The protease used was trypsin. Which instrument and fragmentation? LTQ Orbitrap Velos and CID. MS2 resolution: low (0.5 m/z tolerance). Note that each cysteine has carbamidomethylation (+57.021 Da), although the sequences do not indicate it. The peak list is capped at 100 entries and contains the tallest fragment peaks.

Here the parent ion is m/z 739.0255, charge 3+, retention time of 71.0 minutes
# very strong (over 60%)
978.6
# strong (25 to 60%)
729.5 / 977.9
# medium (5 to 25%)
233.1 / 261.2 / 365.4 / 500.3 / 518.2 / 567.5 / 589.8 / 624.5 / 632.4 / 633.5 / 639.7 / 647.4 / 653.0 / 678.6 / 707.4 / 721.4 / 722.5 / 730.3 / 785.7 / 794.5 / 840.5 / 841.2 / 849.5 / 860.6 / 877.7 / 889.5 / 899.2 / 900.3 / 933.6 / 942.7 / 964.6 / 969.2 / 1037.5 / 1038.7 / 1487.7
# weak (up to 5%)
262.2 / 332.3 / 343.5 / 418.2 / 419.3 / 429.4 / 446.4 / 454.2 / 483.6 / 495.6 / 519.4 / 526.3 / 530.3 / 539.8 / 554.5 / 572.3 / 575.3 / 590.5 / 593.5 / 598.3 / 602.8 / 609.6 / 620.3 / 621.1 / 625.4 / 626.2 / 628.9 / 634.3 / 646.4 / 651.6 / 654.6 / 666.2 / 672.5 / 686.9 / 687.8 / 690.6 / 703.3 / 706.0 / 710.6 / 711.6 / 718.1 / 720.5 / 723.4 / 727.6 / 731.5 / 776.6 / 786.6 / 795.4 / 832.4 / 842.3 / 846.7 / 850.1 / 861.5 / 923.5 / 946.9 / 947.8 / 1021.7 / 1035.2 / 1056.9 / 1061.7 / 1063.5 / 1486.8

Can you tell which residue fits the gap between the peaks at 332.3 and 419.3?
Here the gap is 87.0, a match for serine (S) with its residue mass of 87.0.

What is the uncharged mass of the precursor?
M = (m/z − 1.00728) × 3 = 2214.055 Da.

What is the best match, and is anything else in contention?
- FIASVQPTHATSDMPWAEAR [confident]

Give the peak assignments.
729.5 [y6], 977.9 [y18^2], 942.7 [y17^2], 841.2 [y15-NH3^2], 785.7 [y14^2], 730.3 [y6 isotope], 849.5 [y15^2], 261.2 [b2], 964.6 [b9-NH3], 899.2 [y16^2], 500.3 [b5-H2O], 678.6 [b13^2], 969.2 [y18-H2O^2], 632.4 [y5], 233.1 [a2], 1486.8 [b14], 419.3 [b4], 646.4 [b6], 332.3 [b3]

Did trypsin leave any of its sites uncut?
There are none.